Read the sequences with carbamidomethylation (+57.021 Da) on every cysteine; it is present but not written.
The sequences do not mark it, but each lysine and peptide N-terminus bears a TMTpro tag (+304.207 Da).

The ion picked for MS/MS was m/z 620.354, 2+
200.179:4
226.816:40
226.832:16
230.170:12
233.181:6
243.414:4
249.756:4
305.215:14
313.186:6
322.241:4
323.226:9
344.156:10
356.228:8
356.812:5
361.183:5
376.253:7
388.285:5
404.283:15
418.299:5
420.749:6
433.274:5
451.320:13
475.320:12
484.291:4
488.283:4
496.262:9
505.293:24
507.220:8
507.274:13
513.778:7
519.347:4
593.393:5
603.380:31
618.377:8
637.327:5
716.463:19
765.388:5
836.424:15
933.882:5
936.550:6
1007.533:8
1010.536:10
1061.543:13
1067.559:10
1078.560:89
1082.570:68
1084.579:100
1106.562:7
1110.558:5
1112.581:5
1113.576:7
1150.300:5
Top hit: VAQLYGER - 99%
Mods: only the fixed ones | Chemical formula: C49[13C]7H91N13[15N]2O16 | Monoisotopic mass: 1238.6944 Da | Intensity explained: 20% | Measured neutral mass: 1238.693 Da | Order not shown by the fragments: E7-R8
Annotated peaks: 603.380 is b3, 716.463 is b4, 404.283 is b1, 836.424 is y7, 305.215 is tag ion, 475.320 is b2, 344.156 is y3-NH3, 507.220 is y4-NH3, 936.550 is b6, 361.183 is y3, 637.327 is y5, 765.388 is y6

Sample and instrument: The peptides result from digestion with trypsin. Acquisition was done on Orbitrap Fusion Lumos.